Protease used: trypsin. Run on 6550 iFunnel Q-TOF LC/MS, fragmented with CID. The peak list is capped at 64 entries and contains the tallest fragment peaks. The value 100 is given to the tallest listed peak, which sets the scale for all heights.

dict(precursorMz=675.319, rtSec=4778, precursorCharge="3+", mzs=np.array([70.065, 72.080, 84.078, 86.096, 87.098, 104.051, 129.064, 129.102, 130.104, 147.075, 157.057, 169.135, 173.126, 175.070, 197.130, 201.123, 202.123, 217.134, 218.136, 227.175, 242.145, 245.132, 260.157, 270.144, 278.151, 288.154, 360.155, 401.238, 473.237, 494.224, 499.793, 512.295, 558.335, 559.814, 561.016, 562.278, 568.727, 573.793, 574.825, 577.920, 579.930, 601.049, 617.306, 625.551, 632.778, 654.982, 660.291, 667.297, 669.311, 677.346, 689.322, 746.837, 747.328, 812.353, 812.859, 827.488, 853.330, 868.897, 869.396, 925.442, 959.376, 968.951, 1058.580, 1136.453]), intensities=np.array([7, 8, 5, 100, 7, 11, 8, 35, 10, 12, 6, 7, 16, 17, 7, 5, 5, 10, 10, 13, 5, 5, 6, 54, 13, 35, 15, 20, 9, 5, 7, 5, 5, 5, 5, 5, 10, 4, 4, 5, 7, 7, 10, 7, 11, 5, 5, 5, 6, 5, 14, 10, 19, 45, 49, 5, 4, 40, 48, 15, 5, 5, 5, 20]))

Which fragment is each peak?
mz,ion
70.065,Imm-P
86.096,Imm-L/I
87.098,Imm-L/I iso1
104.051,Imm-M
129.102,y1-18
147.075,a2
175.070,b2
201.123,internal-SI
227.175,internal-IL
245.132,internal-LM
260.157,a3
270.144,b3-18
278.151,y2
288.154,b3
360.155,internal-LMD
401.238,b4
494.224,y4
568.727,y9^2
632.778,y10^2
669.311,prec-18^3
689.322,y11^2
746.837,y12^2
812.353,y13^2
812.859,y13^2 iso1
853.330,y7
868.897,y14^2
869.396,y14^2 iso1
925.442,y15^2
968.951,y16^2
1136.453,y9

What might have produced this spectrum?
SSILMDIKPWDDETDMK
Confidence: 99%

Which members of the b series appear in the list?
b2, b3 and b4.

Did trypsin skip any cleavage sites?
Zero missed sites.